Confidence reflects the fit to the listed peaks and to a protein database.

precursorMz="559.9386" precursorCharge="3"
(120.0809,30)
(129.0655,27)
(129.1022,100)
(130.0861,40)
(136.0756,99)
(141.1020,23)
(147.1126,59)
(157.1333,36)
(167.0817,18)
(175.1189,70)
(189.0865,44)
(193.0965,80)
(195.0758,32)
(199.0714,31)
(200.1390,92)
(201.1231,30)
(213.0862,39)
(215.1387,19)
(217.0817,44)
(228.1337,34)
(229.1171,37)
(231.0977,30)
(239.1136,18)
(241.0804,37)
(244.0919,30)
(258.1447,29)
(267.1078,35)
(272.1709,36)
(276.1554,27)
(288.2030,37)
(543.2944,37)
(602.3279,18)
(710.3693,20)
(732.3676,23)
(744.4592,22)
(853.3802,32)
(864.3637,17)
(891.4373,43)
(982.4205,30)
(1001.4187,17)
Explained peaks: y1-H2O = 129.1022, y1-NH3 = 130.0861, y1 = 147.1126, a2 = 231.0977, b2-H2O = 241.0804, y2-H2O = 258.1447, y2 = 276.1554, y9-NH3++ = 543.2944, y10++ = 602.3279, y12++ = 710.3693
First choice: EESETEIKEDVIEK [90%]
Monoisotopic mass: 1676.7992 Da; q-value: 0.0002; Protein match: Microtubule associated protein 1A (MAP1A, F7HYN0); Position in protein: 880-893; Order taken from the database: S3-E4, T5-I12

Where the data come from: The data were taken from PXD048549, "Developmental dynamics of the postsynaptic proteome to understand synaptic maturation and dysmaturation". The study covers Callithrix jacchus and Mus musculus. Sample conditions: health: normal; time: adult; extract: postsynaptic density fraction. Protein digestion was performed with trypsin. Mass spectrometer: Q Exactive HF-X. Fragmentation method: HCD.